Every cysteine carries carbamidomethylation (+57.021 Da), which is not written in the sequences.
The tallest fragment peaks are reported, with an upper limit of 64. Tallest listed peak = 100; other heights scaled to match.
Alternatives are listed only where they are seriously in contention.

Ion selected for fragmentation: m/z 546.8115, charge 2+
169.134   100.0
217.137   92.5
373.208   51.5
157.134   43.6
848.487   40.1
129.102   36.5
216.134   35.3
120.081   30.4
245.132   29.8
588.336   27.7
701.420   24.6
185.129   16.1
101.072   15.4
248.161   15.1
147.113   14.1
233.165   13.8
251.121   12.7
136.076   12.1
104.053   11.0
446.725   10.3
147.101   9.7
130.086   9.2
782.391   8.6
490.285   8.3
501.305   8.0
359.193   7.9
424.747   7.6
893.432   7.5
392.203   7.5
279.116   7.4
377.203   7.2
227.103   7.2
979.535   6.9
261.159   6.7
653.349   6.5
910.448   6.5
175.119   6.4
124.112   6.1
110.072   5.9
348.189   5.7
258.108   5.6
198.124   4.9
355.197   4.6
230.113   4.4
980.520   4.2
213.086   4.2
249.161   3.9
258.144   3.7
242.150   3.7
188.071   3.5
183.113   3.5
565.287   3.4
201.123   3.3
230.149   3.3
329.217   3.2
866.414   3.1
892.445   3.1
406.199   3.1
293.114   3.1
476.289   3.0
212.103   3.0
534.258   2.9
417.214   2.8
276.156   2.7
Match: LMFLSKPEK 0.99
PTMs: none
Theoretical neutral mass: 1091.6049 Da
Matched intensity: 60%
Protein match: Fungal lipase-type domain-containing protein (CHLRE_09g390615v5, A0A2K3DE56)
Position in protein: 426-434
Taxon: Chlamydomonas reinhardtii
Precursor neutral mass: 1091.608 Da
Peak identities:
* 147.11 = y1
* 276.16 = y2
* 373.21 = y3
* 501.31 = y4
* 588.34 = y5
* 701.42 = y6
* 848.49 = y7
* 424.75 = y7^2
* 979.54 = y8
* 245.13 = b2
* 392.20 = b3
* 129.10 = y1-18
* 130.09 = y1-17
* 258.14 = y2-18
* 355.20 = y3-18
* 242.15 = y4-18^2
* 217.14 = a2
* 183.11 = LS-18 internal
* 198.12 = SK-18 internal
* 201.12 = LS internal
* 216.13 = SK internal
* 227.10 = PE internal
* 233.17 = FL-28 internal
* 251.12 = MF-28 internal
* 261.16 = FL internal
* 279.12 = MF internal
* 329.22 = LSK internal
* 348.19 = FLS internal
* 476.29 = FLSK internal
* 104.05 = imm(M)
* 120.08 = imm(F)
Probable co-eluting peptide: ALQEYLETK (2+, m/z 547.79): b2 185.13, y2 248.16, y3 377.20, y4 490.29, y5 653.35, y6 782.39, y7 910.45

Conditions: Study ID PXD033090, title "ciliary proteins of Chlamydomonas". The sample was prepared from Chlamydomonas reinhardtii. Recorded for this sample: strain: 21gr (CC-1690, mt+); genotype: wild type; material: cilia. The protein sample was treated with trypsin for digestion. The measurements used Q Exactive HF as the mass spectrometer and HCD for fragmentation.